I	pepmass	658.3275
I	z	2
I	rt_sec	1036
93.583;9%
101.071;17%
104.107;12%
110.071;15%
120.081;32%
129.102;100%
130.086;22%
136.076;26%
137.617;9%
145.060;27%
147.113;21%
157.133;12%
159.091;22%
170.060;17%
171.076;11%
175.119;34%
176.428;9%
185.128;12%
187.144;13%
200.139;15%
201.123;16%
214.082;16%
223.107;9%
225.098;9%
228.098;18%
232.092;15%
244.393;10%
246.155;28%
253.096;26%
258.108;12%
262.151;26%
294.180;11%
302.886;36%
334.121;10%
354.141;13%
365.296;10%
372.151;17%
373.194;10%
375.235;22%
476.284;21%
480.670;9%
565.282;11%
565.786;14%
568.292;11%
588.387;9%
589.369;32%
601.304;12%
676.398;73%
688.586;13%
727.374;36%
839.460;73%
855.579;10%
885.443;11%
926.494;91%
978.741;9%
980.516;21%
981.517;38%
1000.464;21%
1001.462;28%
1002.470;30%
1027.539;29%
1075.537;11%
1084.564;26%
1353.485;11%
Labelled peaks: y1 +R = 175.12 | y2 +S = 262.15 | y3 +I = 375.24 | y4 +T = 476.28 | y5 +L = 589.37 | y6 +S = 676.40 | y7 +Y = 839.46 | y8 +S = 926.49 | y9 +T = 1027.54 | y10 +G = 1084.56 | b2 +SG = 145.06 | b3 +S = 232.09 | b3-H2O = 214.08 | b5-H2O = 372.15 | immonium Y = 136.08
Best hit: SGSGTSYSLTISR - 99%
Molecular formula: C54H90N16O22
Mass error: -0.8 ppm
Intensity explained: 38%
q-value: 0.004
Precursor neutral mass: 1314.640 Da
Cleavage: one end was not made by the enzyme
Residues whose order the peaks leave open: S1-G2

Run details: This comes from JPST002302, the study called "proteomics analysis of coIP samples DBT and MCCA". Species: Mus musculus. Recorded for this sample: treatment: IgG control pull-down. Proteins were digested with trypsin. Peptides were fragmented with HCD and the spectra were recorded on Q Exactive.